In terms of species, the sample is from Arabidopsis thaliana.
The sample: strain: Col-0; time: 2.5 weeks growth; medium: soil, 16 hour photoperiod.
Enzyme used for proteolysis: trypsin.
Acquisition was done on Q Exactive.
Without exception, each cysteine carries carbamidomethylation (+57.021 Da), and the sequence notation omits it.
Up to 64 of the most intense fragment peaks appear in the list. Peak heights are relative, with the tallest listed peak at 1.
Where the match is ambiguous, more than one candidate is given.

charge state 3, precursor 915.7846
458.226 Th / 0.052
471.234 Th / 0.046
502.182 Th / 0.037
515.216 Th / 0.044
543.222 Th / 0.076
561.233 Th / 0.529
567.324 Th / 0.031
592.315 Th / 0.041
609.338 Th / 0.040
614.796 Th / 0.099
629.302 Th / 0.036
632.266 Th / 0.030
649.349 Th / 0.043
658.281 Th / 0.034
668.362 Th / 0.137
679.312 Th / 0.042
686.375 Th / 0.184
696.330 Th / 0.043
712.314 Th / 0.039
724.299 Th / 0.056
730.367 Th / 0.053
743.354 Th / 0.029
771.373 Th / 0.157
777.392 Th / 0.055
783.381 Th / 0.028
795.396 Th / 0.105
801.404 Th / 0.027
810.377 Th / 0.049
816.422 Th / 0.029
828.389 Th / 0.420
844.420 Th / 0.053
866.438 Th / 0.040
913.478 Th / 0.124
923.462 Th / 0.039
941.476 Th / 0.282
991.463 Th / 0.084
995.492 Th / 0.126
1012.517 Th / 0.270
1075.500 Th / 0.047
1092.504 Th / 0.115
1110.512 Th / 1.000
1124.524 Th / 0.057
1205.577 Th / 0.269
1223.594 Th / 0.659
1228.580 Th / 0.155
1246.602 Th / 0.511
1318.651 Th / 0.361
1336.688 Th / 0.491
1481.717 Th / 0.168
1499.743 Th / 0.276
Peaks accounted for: {"686.375": "y7", "801.404": "y8 +D", "1246.602": "y13", "609.338": "b7", "795.396": "b9 +GE", "866.438": "b10 +A", "995.492": "b11 +E", "1110.512": "b12 +D", "1223.594": "b13 +L", "1336.688": "b14 +L", "1499.743": "b15 +Y", "458.226": "y5-H2O", "668.362": "y7-H2O", "1228.580": "y13-H2O", "592.315": "b7-NH3", "777.392": "b9-H2O", "1205.577": "b13-H2O", "1481.717": "b15-H2O", "561.233": "int. PGGSFD"}
Best candidate: VAGNGPLGEAEDLLYPGGSFDPLGLATD
Est. probability: 90%
Mods: none
Formula: C122H185N29O43
Matched intensity: 63%
Measured neutral mass: 2744.332 Da
Cleavage: one end was not made by the enzyme
Residues whose order the peaks leave open: V1-L7, G8-E9, P16-F20, P22-D28